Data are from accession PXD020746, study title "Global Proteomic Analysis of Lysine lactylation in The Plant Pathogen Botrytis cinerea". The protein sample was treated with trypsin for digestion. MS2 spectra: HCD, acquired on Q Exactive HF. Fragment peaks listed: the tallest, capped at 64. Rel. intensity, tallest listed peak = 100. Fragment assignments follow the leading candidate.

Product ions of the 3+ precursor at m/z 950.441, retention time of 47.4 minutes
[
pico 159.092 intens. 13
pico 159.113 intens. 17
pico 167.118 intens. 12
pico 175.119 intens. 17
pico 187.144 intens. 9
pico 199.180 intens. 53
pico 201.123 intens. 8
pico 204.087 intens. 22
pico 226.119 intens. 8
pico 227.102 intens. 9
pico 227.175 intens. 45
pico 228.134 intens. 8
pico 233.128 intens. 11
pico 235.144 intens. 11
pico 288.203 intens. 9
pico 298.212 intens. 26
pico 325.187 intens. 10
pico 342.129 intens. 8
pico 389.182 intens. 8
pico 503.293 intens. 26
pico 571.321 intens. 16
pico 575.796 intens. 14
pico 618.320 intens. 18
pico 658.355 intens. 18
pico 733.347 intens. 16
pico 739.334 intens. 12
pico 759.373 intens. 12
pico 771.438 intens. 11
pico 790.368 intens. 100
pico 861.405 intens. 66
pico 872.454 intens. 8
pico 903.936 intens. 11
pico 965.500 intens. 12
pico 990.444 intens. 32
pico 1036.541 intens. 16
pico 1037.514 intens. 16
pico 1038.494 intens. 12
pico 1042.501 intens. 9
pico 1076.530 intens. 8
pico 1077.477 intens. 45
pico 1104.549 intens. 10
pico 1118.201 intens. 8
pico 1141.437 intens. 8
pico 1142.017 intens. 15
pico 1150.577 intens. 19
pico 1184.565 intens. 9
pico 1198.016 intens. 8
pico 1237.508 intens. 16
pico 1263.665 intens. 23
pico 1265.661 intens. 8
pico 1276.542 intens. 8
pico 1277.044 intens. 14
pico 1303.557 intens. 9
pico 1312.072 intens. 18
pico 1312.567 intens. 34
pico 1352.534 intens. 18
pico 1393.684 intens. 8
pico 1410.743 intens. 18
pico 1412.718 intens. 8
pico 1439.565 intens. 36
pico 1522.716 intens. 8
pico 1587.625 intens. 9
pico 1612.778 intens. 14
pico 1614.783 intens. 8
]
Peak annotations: 175.119 -> y1 | 199.180 -> a2 | 227.175 -> b2 | 228.134 -> int. NL | 288.203 -> y2 | 298.212 -> b3 | 503.293 -> y5 | 575.796 -> b12^2+ | 618.320 -> y6 | 733.347 -> y7 | 790.368 -> y8 | 861.405 -> y9 | 965.500 -> b10 | 990.444 -> y10 | 1036.541 -> b11 | 1077.477 -> y11 | 1150.577 -> b12 | 1237.508 -> y12 | 1263.665 -> b13 | 1276.542 -> y25^2+ | 1277.044 -> y25^2+ M+1 | 1303.557 -> y26-NH3^2+ | 1312.072 -> y26^2+ | 1312.567 -> y26^2+ M+1 | 1352.534 -> y13 | 1410.743 -> b14 | 1439.565 -> y14
Candidate sequences:
#1 LLAASSDAHVANLFSDC(cam)SEAGDDSGAIR | firm
Formula: C117H185N35O46S | Theoretical neutral mass: 2848.2934 Da | Share of listed intensity explained: 64% | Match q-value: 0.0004 | Precursor neutral mass: 2848.301 Da